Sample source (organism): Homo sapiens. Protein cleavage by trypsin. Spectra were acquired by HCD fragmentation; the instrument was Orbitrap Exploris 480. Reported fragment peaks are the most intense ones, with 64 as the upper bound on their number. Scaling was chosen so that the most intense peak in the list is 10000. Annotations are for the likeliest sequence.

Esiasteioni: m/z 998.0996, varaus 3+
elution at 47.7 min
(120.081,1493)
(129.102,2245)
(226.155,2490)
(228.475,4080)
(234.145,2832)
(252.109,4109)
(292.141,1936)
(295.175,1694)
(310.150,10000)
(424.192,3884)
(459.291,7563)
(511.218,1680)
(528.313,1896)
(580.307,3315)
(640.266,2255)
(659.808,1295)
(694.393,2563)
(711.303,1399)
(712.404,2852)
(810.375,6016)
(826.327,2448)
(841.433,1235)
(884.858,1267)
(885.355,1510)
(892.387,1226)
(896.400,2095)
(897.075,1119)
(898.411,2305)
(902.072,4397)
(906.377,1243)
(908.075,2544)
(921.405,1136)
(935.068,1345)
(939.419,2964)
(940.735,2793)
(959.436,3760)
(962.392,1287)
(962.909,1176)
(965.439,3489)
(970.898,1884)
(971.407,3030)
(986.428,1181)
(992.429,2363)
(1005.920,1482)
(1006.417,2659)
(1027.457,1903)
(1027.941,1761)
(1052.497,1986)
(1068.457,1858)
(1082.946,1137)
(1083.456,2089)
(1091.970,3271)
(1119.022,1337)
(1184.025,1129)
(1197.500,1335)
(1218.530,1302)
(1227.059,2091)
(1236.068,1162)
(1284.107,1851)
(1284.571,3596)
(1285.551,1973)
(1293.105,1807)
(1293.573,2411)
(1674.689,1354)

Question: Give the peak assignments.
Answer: 310.150 b3 | 459.291 y4 | 810.375 y7 | 252.109 int. HN | 424.192 b4 | 965.439 prec-H3PO4+++ | 1091.970 b19++ | 971.407 b17++ iso1 | 939.419 b9 | 712.404 y7-H3PO4 | 234.145 y2 | 940.735 y24+++ | 226.155 int. PK | 826.327 b8 | 992.429 prec-NH3+++ | 898.411 y15++ | 640.266 b6 | 129.102 y1-H2O | 1083.456 b19-NH3++ | 1052.497 y9 | 292.141 b3-H2O | 1027.457 b18++ | 528.313 y5-H3PO4 | 970.898 b17++ | 1068.457 b10 | 1293.105 y23-H3PO4++ | 511.218 b5 | 120.081 F immonium | 711.303 b7 | 1674.689 b15 | 1197.500 b11 | 1218.530 b22-H3PO4++ | 659.808 y11++ | 962.392 b17-NH3++ | 906.377 b16++ | 841.433 y8-H3PO4 | 962.909 y16++ | 1236.068 y22-H3PO4++ | 1082.946 b19-H2O++ | 921.405 b9-H2O | 1184.025 b21++

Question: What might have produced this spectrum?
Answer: TAHNSEADLEESFNEHELEPSS[+79.9663]PKSK
Est. probability: 0.95
Not ruled out: nothing close